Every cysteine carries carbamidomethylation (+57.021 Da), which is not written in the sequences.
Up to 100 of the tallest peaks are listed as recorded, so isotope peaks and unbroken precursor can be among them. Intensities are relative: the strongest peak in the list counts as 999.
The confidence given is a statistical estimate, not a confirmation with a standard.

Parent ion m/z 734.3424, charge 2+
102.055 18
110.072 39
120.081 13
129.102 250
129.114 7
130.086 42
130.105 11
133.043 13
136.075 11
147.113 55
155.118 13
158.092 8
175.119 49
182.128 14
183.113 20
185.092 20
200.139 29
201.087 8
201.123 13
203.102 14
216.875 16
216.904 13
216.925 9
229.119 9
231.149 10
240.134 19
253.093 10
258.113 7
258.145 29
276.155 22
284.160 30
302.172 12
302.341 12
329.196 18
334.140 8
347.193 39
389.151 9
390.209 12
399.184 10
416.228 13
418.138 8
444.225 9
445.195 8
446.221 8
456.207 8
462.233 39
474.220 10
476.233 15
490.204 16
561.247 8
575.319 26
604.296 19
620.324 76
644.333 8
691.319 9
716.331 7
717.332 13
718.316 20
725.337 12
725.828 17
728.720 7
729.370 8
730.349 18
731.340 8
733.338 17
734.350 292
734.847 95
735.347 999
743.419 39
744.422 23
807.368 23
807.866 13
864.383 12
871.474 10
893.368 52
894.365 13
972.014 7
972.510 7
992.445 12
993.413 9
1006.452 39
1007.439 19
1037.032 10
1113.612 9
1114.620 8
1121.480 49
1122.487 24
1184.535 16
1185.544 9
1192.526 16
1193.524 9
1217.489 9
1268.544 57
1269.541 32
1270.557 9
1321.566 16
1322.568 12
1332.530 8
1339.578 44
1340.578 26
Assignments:
y(1)-H2O: 129.102
y(10): 1268.544
y(1): 147.113
y(7): 893.368
b(9): 1121.480
y(11): 1339.578
y(1)-NH3: 130.086
y(8): 1006.452
b(4): 462.233
y(3): 347.193
y(10) isotope: 1269.541
b(2): 200.139
y(2)-H2O: 258.145
y(11) isotope: 1340.578
b(5): 575.319
b(9) isotope: 1122.487
y(2): 276.155
b(2)-NH3: 183.113
b(6)-NH3: 718.316
y(5): 604.296
E immonium: 102.055
b(3)-H2O: 329.196
p-NH3^2+: 725.828
b(11): 1321.566
b(10): 1192.526
y(4): 476.233
b(2)-H2O: 182.128
F immonium: 120.081
internal DI-CO: 201.123
b(6)-H2O: 717.332
y(7) isotope: 894.365
C(cam) immonium: 133.043
p-H2O^2+: 725.337
b(11) isotope: 1322.568
b(7): 864.383
b(8): 992.445
y(1)-H2O isotope: 130.105
internal DIC: 389.151
b(4)-H2O: 444.225
b(10) isotope: 1193.524
internal DI: 229.119
internal CEQ: 418.138
internal EA: 201.087
internal AFD: 334.140
b(9)^2+: 561.247
First choice: KAFDICEQEAEK (prob. 0.99)
Modifications: only the fixed ones; Calculated mass: 1466.6711 Da; Matched intensity: 36%; Bond coverage: 9 of 11; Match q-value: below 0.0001; Neutral mass: 1466.670 Da

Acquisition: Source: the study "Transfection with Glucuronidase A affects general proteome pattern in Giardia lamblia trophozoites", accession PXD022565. Biological source: Giardia duodenalis assemblage B. Conditions of this sample: strain: WBC6; material: trophozoites; genotype: wild type (untransfected); medium: modified TYI-S-33. Digestion was done with trypsin. Fragmentation: HCD; instrument: Q Exactive HF.